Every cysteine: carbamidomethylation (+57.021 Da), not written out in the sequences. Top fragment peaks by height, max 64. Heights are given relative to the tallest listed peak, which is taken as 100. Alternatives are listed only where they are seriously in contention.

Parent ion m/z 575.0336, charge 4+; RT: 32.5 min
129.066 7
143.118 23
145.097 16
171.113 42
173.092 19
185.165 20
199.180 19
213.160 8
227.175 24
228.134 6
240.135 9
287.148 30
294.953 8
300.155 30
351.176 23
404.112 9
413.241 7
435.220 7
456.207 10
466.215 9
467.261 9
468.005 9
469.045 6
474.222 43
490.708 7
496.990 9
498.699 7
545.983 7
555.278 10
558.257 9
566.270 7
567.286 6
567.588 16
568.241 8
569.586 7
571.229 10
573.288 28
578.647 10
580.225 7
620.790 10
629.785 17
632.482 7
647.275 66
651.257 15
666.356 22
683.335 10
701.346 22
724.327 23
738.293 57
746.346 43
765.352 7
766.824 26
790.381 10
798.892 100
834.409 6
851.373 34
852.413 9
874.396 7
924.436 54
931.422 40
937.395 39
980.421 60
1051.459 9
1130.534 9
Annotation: 647.275 -> y(5), 746.346 -> y(6), 874.396 -> y(7), 931.422 -> y(8), 466.215 -> y(8)²⁺, 629.785 -> y(11)²⁺, 798.892 -> y(15)²⁺, 173.092 -> b(2), 474.222 -> b(5), 573.288 -> b(6), 701.346 -> b(7), 620.790 -> y(11)-H2O²⁺, 790.381 -> y(15)-NH3²⁺, 456.207 -> b(5)-H2O, 555.278 -> b(6)-H2O, 683.335 -> b(7)-H2O, 852.413 -> b(9)-NH3, 145.097 -> a(2), 240.135 -> int(PAA), 467.261 -> int(PAAVQ)
Proposed peptides:
  TASDVVQPAAVQAQGQVNDENR, probability 90%
Mods: none
Cleavages seen: 9 of 21
From protein: Protein LSM14 homolog B (LSM14B, Q9BX40)
Protein positions: 196-217

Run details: The sample analysed here came from Homo sapiens. enzyme=trypsin. The fragments were produced by HCD.